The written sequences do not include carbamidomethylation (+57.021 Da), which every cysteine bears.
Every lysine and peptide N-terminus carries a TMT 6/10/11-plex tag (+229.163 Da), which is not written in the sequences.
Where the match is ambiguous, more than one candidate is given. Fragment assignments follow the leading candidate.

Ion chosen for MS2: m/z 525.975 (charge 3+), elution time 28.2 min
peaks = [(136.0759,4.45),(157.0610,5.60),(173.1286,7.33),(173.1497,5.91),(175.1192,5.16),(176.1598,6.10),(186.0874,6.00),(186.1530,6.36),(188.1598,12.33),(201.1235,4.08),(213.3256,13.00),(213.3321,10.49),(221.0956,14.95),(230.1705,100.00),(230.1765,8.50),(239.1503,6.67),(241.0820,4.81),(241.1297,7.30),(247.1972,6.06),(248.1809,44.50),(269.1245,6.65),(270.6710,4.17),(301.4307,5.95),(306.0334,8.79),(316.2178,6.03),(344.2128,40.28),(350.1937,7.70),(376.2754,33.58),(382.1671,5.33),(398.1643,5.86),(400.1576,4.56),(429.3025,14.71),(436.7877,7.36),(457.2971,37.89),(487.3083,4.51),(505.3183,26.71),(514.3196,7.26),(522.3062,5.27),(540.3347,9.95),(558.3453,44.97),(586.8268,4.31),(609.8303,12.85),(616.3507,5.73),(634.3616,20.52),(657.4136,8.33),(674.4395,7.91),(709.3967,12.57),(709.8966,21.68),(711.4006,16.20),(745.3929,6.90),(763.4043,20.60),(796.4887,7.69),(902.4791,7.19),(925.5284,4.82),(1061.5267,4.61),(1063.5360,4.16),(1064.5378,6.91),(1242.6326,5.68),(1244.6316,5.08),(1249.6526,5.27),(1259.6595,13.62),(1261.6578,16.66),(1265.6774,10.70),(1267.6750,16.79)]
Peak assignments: cleaved tag = 230.1705; a(1)+ = 316.2178; b(1)+ = 344.2128; y(1)+ = 376.2754; a(2)+ = 429.3025; b(2)+ = 457.2971; y(2)-H2O+ = 487.3083; y(2)+ = 505.3183; b(3)-H2O+ = 540.3347; b(3)+ = 558.3453; y(3)-H2O+ = 616.3507; y(3)+ = 634.3616; b(4)+ = 657.4136; y(4)-H2O+ = 745.3929; y(4)+ = 763.4043; b(5)-NH3+ = 796.4887; y(5)-NH3+ = 902.4791; b(6)-NH3+ = 925.5284
Shortlist:
#1 NITVREEEK, 99%
Modified residues: only the fixed ones
Matched intensity: 49%
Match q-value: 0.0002
Taxon: Mus musculus

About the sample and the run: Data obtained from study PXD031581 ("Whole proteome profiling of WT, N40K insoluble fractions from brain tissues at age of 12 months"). In terms of species, the sample is from Mus musculus. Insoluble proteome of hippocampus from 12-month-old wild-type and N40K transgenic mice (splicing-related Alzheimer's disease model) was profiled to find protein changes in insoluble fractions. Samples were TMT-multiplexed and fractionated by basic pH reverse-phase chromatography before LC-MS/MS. enzyme=trypsin. Spectra from Q Exactive HF, fragmentation method HCD.